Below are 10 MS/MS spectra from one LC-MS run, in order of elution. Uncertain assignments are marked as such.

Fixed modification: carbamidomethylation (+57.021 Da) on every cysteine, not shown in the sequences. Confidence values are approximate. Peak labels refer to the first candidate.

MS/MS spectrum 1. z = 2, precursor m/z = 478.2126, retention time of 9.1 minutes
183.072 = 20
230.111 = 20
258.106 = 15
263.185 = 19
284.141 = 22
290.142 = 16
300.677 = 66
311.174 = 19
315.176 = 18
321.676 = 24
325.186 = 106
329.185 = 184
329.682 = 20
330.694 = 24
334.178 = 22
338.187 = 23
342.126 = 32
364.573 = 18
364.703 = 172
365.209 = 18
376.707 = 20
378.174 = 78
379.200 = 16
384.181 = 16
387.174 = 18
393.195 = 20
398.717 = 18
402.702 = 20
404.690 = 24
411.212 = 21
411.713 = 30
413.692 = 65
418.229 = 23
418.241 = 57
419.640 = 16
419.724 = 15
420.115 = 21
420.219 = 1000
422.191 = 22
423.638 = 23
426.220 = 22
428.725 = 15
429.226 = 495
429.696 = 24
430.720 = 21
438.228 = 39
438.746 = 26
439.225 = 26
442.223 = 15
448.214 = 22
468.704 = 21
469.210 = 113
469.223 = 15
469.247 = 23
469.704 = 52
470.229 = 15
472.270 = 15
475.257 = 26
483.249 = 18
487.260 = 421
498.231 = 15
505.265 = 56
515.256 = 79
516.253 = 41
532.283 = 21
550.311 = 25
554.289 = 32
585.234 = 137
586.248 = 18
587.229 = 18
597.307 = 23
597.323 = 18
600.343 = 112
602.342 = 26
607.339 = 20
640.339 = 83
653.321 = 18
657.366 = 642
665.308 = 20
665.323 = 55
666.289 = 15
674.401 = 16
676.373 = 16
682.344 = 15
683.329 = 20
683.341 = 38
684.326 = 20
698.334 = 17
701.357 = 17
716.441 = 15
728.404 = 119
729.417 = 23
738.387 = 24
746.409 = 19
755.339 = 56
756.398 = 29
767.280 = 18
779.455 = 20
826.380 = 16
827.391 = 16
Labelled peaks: 290.142 y2, 418.241 y3, 585.234 y4, 698.334 y5, 755.339 y6, 378.174 y6++, 826.380 y7, 413.692 y7++, 258.106 b3, 666.289 b6, 487.260 y4-H3PO4, 600.343 y5-H3PO4, 300.677 y5-H3PO4++, 657.366 y6-H3PO4, 329.185 y6-H3PO4++, 728.404 y7-H3PO4, 364.703 y7-H3PO4++, 404.690 y7-H2O++, 183.072 b2-H2O, 683.341 b7-H3PO4, 230.111 a3, 429.226 precursor-H3PO4++, 469.210 precursor-H2O++, 469.704 precursor-NH3++
Call: EAGIS[Phospho]KDR, very high
Modified residues: phosphorylation on S5; Error: -6.8 ppm; Cleavages seen: 6 of 7; Organism: Homo sapiens

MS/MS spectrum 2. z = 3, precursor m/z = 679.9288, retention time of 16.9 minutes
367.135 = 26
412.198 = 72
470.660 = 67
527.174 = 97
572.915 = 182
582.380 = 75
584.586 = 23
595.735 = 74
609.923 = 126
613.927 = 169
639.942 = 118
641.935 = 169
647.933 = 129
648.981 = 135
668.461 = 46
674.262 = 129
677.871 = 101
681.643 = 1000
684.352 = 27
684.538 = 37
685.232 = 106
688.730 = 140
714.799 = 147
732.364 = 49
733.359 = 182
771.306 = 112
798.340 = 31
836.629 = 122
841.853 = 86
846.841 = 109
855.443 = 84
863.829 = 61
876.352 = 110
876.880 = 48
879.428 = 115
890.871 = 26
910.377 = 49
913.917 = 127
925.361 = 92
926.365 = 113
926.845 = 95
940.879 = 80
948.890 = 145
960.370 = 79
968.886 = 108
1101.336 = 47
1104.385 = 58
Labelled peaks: 732.364 y7, 879.428 y8, 798.340 y15++, 841.853 y16++, 925.361 y17++, 968.886 y18++, 960.370 y18-NH3++, 674.262 precursor-NH3+++
Call: TSS[Phospho]SSCSAHSSFSSTGQPR, very low; TSSSSCSAHSS[Phospho]FSSTGQPR, very low; TSSSSCSAHS[Phospho]SFSSTGQPR, very low; TSSS[Phospho]SCSAHSSFSSTGQPR, very low
The site of the modification is ambiguous.

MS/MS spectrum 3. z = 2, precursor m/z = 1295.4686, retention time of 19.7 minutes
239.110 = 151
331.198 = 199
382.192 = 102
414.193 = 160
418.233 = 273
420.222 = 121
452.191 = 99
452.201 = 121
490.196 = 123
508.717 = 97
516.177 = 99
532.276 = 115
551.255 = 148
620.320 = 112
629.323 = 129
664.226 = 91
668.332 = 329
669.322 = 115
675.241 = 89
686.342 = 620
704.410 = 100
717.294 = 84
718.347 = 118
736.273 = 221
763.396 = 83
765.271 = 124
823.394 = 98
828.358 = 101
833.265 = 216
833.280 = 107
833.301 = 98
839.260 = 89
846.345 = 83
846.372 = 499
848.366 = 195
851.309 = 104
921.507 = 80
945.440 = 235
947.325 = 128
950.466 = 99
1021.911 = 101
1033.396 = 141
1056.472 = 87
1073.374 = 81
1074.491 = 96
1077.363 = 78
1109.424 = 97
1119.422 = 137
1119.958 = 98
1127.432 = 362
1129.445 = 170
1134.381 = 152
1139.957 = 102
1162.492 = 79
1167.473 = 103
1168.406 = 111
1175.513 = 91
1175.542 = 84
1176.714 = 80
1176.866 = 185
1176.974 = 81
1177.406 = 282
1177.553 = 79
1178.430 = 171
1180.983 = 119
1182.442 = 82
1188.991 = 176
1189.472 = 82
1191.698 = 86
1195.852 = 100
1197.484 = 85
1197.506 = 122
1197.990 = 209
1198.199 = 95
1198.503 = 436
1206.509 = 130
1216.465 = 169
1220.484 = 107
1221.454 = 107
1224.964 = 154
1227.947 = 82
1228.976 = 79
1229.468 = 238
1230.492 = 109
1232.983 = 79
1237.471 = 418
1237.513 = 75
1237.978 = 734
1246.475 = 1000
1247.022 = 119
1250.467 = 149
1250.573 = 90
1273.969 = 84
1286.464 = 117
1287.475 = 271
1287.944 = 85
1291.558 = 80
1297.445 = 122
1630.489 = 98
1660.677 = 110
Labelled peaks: 331.198 y3, 418.233 y4, 532.276 y5, 629.323 y6, 686.342 y7, 846.372 y8, 945.440 y9, 1074.491 y10, 1175.542 y11, 239.110 b2, 551.255 b5, 833.280 b7, 947.325 b8, 668.332 y7-H2O, 669.322 y7-NH3, 828.358 y8-H2O, 1056.472 y10-H2O, 1127.432 y21-H3PO4++, 1246.475 precursor-H3PO4++, 1286.464 precursor-H2O++, 490.196 TEVC internal
Call: HTPNTS[Phospho]DNEGS[Phospho]DTEVCGPNSPSK, moderate; HTPNTS[Phospho]DNEGSDT[Phospho]EVCGPNSPSK, very low
The site of the modification is ambiguous.
Organism: Homo sapiens

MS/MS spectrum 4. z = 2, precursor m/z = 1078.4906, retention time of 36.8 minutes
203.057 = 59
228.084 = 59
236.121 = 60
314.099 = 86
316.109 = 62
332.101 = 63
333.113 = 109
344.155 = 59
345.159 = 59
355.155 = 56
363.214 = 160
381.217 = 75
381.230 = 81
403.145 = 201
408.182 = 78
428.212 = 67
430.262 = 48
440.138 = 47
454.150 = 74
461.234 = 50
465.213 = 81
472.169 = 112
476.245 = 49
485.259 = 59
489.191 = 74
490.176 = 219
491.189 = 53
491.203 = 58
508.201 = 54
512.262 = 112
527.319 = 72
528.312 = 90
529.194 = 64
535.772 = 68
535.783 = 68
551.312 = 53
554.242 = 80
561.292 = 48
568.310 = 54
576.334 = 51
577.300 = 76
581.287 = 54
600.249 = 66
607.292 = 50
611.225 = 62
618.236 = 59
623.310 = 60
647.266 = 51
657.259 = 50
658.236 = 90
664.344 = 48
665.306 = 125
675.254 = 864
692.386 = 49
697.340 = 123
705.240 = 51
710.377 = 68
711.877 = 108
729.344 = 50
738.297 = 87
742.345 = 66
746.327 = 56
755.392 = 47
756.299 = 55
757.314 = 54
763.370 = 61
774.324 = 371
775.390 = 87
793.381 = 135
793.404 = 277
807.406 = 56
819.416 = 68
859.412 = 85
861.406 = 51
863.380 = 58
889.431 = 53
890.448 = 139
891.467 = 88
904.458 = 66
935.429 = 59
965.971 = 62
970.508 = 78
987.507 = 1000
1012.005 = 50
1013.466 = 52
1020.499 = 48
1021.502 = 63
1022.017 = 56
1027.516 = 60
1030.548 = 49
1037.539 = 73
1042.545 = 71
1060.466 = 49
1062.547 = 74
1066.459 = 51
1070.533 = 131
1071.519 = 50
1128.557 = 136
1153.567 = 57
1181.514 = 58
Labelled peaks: 512.262 y4, 793.404 y7, 890.448 y8, 987.507 y9, 403.145 b4, 490.176 b5, 618.236 b6, 675.254 b7, 774.324 b8, 363.214 y3-H2O, 581.287 y5-H2O, 775.390 y7-H2O, 1070.533 y10-H3PO4, 535.772 y10-H3PO4++, 314.099 b3-H2O, 472.169 b5-H2O, 658.236 b7-NH3, 746.327 a8, 344.155 ASQG internal, 607.292 PPPPSM internal
Call: [Acetyl]-SSDASQGVITT[Phospho]PPPPSMPHK, high
Modified residues: acetylation on the N-terminus and phosphorylation on T11; Error: +0.4 ppm; Cleavages seen: 9 of 19; Organism: Homo sapiens

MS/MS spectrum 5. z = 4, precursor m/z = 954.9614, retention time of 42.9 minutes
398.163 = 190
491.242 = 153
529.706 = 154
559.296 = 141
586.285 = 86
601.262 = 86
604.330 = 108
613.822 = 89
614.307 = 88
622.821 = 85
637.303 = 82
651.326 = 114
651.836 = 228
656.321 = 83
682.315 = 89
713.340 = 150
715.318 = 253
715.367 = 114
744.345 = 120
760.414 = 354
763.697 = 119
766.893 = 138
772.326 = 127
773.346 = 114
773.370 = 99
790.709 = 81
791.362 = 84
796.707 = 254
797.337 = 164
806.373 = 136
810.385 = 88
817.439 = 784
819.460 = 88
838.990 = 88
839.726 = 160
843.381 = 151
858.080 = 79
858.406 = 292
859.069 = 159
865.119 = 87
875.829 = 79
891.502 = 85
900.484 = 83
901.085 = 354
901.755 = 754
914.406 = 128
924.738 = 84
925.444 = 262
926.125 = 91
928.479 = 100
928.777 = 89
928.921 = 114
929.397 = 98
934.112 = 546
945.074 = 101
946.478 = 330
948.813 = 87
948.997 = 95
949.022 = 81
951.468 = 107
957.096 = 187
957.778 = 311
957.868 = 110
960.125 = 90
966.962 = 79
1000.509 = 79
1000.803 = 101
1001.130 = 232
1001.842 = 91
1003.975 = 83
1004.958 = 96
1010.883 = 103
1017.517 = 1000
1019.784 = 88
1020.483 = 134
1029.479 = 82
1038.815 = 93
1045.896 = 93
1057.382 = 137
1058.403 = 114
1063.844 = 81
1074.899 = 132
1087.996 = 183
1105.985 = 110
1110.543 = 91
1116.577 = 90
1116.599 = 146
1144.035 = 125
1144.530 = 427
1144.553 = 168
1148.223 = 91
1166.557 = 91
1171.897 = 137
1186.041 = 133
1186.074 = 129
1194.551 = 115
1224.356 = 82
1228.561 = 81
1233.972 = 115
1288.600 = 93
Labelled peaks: 491.242 y5, 604.330 y6, 760.414 y8, 817.439 y9, 946.478 y10, 1017.517 y11, 1116.599 y12, 622.821 y13++, 651.326 y14++, 715.367 y15++, 586.285 b7, 1144.035 b23++, 1194.551 b24++, 796.707 b24+++, 858.406 b26+++, 901.085 b27+++, 934.112 b28+++, 957.778 b29+++, 1000.803 b30+++, 1038.815 b32+++, 928.479 y10-H2O, 1000.509 y11-NH3, 613.822 y13-H2O++, 614.307 y13-NH3++, 1186.041 b24-NH3++, 1001.130 b30+++ isotope
Call: SLDGAAAVDSADRS[Phospho]PRPTSAPAITQGQVAEGGVLDASAK, very low; SLDGAAAVDSADRSPRPTS[Phospho]APAITQGQVAEGGVLDASAK, very low; SLDGAAAVDS[Phospho]ADRSPRPTSAPAITQGQVAEGGVLDASAK, very low; S[Phospho]LDGAAAVDSADRSPRPTSAPAITQGQVAEGGVLDASAK, very low
The site of the modification is ambiguous.
Organism: Homo sapiens

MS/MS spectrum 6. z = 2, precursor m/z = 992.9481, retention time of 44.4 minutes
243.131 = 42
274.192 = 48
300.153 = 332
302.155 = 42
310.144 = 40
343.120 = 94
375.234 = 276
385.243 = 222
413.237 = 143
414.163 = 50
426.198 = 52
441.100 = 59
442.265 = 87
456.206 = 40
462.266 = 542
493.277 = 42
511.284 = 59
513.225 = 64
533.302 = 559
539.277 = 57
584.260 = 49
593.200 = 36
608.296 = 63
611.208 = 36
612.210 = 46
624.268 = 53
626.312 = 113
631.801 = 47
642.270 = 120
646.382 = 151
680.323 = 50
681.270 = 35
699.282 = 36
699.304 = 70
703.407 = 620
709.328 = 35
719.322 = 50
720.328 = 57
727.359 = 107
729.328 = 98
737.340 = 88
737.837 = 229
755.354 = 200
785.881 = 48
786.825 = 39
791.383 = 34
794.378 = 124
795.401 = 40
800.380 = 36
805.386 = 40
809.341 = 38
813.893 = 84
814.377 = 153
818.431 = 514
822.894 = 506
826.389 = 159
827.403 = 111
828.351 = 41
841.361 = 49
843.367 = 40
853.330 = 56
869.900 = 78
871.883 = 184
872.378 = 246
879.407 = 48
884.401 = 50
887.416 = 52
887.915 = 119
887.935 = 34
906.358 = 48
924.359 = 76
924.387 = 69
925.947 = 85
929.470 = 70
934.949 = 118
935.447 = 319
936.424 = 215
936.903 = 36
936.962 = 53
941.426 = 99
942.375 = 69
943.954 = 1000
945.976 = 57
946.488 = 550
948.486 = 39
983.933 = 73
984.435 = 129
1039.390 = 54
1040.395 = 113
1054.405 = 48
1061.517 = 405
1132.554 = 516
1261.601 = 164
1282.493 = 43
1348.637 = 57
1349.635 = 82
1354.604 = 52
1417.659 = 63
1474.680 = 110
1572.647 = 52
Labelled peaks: 375.234 y3, 462.266 y4, 533.302 y5, 646.382 y6, 703.407 y7, 818.431 y8, 946.488 y9, 1061.517 y10, 1132.554 y11, 1261.601 y12, 1348.637 y13, 1572.647 y15, 786.825 y15++, 843.367 y16++, 871.883 y17++, 243.131 b2, 300.153 b3, 413.237 b4, 853.330 b8, 924.359 b9, 1039.390 b10, 1282.493 b12, 929.470 y9-NH3, 1417.659 y14-H3PO4, 709.328 y14-H3PO4++, 1474.680 y15-H3PO4, 737.837 y15-H3PO4++, 794.378 y16-H3PO4++, 822.894 y17-H3PO4++, 887.416 y18-H3PO4++, 539.277 b6-H3PO4, 626.312 b7-H3PO4, 755.354 b8-H3PO4, 826.389 b9-H3PO4, 906.358 b9-H2O, 941.426 b10-H3PO4, 1354.604 b14-H3PO4, 385.243 a4, 943.954 precursor-H3PO4++, 983.933 precursor-H2O++, 984.435 precursor-NH3++, 441.100 GS[Phospho]SE internal, 872.378 y17++ isotope, 1349.635 y13 isotope
Call: LEGLGS[Phospho]SEADQDGLASTVR, high
Modified residues: phosphorylation on S6; Error: +1.5 ppm; Cleavages seen: 14 of 18; Organism: Homo sapiens

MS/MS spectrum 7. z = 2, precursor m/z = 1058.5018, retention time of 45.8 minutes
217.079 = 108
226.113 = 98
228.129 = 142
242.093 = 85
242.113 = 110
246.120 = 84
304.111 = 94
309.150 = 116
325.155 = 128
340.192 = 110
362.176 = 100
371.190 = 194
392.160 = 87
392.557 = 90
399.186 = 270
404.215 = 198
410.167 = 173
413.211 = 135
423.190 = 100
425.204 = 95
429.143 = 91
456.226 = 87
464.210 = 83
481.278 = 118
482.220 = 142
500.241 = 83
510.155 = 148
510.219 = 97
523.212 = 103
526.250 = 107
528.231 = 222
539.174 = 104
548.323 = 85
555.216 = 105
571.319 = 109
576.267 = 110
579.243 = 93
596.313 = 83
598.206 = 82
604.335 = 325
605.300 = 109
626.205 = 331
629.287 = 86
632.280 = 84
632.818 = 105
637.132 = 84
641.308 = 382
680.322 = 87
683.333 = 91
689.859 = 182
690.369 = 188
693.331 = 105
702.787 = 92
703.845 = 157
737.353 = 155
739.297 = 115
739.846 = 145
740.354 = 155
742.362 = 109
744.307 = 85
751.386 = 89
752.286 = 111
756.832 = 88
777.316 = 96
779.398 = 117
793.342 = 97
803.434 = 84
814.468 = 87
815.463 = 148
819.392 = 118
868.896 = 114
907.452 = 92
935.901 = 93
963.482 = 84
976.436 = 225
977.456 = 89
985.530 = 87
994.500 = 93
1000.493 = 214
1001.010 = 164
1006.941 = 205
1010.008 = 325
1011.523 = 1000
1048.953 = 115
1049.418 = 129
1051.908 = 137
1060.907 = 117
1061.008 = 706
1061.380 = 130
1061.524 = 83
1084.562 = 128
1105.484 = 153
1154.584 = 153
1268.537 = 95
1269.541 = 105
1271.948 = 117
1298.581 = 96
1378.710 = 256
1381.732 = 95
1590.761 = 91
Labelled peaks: 404.215 y4, 604.335 y6, 814.468 y8, 1590.761 y15, 242.113 b3, 737.353 b8, 605.300 b7-H2O
Call: GPSGVQPNPAETS[Phospho]PISLAEGK, moderate; GPSGVQPNPAET[Phospho]SPISLAEGK, very low
The site of the modification is ambiguous.
Organism: Homo sapiens

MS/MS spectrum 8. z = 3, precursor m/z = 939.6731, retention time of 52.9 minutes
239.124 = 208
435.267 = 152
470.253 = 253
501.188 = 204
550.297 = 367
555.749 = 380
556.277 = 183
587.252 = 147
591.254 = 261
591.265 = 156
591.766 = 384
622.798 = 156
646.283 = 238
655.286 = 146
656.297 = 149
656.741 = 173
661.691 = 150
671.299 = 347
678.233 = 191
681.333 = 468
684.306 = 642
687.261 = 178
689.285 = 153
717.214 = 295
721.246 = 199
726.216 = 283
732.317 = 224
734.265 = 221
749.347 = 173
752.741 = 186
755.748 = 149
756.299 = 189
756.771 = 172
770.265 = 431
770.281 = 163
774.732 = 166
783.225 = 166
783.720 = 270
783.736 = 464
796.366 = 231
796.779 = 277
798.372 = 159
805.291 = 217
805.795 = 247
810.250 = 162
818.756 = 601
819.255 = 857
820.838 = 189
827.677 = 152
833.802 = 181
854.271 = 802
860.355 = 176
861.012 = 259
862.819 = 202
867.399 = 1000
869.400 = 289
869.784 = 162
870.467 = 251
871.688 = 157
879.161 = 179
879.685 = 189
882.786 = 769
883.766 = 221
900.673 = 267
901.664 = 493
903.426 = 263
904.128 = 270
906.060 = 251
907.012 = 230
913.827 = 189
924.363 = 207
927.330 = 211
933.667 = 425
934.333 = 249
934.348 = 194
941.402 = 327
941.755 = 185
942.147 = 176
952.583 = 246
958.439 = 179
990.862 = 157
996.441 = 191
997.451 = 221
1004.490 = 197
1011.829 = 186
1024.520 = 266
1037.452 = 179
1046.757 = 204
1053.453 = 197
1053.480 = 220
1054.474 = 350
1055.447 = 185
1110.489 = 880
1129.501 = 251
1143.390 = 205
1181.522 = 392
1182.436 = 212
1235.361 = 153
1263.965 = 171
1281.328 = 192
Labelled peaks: 435.267 y3, 550.297 y4, 681.333 y5, 796.366 y6, 867.399 y7, 996.441 y8, 1053.480 y9, 1110.489 y10, 555.749 y10++, 1181.522 y11, 591.265 y11++, 655.286 y13++, 556.277 b5, 671.299 b6, 646.283 y13-H2O++, 907.012 precursor-H3PO4+++, 933.667 precursor-H2O+++, 997.451 y8 isotope
Call: VQEAQDSDS[Phospho]DS[Phospho]EGGAAGGEADMDFLR, low; VQEAQDS[Phospho]DSDS[Phospho]EGGAAGGEADMDFLR, very low; VQEAQDS[Phospho]DS[Phospho]DSEGGAAGGEADMDFLR, very low
The site of the modification is ambiguous.
Organism: Homo sapiens

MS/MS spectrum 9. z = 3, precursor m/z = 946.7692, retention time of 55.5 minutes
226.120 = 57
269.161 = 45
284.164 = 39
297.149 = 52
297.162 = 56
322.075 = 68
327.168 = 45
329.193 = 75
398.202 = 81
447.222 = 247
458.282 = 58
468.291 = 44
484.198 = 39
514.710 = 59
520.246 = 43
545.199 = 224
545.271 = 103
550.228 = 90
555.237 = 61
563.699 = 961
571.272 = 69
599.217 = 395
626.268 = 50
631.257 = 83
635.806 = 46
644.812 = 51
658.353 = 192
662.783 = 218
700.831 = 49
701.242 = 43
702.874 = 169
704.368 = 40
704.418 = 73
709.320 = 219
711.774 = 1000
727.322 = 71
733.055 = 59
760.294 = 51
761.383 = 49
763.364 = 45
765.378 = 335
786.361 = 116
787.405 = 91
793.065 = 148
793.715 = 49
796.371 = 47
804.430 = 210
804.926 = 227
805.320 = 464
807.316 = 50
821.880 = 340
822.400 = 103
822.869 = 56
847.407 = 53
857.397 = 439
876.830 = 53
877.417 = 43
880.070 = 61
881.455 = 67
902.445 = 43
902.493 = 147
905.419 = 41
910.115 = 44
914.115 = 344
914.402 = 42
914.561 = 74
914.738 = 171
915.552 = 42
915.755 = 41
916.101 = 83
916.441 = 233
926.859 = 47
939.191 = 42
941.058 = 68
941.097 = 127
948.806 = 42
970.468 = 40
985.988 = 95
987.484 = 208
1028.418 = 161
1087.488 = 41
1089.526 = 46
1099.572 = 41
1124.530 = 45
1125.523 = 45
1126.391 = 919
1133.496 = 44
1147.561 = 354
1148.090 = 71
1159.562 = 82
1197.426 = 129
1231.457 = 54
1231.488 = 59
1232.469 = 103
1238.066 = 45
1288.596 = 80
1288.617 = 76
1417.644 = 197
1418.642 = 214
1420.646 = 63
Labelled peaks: 468.291 y4, 704.418 y6, 914.561 y8, 804.430 y15++, 902.493 y17++, 985.988 y18++, 1147.561 y21++, 1238.066 y22++, 880.070 y23+++, 545.199 b4, 1231.457 b10, 447.222 b4-H3PO4, 1133.496 b10-H3PO4, 1087.488 b20-H3PO4++, 914.115 precursor-H3PO4+++, 941.097 precursor-NH3+++, 804.926 y15++ isotope
Call: ISYT[Phospho]PPES[Phospho]PVPSYASSTPLHVPVPR, low; IS[Phospho]YTPPES[Phospho]PVPSYASSTPLHVPVPR, very low
The site of the modification is ambiguous.
Organism: Homo sapiens

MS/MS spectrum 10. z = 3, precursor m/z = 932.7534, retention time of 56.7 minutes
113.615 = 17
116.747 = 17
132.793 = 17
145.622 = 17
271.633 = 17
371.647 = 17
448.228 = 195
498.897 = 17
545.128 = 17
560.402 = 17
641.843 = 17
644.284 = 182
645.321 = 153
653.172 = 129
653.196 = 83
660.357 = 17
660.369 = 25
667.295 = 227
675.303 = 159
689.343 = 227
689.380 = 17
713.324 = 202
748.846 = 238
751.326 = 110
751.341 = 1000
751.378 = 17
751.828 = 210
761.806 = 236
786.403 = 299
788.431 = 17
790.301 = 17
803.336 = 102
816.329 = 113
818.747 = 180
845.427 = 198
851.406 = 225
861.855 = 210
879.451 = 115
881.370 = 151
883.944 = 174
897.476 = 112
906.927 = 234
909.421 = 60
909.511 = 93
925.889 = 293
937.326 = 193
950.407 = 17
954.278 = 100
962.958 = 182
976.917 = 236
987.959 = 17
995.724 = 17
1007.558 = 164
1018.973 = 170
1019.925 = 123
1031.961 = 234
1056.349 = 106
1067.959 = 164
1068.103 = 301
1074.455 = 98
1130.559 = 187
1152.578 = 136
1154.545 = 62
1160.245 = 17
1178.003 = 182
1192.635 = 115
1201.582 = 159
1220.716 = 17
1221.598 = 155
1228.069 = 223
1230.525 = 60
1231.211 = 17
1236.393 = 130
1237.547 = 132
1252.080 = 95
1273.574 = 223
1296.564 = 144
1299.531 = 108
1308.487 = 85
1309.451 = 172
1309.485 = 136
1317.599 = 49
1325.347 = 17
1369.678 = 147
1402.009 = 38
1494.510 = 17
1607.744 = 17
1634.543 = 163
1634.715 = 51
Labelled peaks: 1152.578 y10, 667.295 y11++, 751.341 y13++, 906.927 y16++, 1074.455 y19++, 1228.069 y22++, 851.406 y23+++, 816.329 b7, 1130.559 y21-H3PO4++
Call: DEPPPLS[Phospho]PAPLTPAT[Phospho]PSSLDPFFSR, moderate

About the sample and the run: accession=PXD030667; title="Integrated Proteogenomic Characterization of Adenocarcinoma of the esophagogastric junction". The analysed material came from Homo sapiens. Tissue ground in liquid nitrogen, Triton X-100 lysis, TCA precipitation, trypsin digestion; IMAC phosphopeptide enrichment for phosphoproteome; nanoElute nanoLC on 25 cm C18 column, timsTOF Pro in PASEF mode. The proteins underwent trypsin digestion.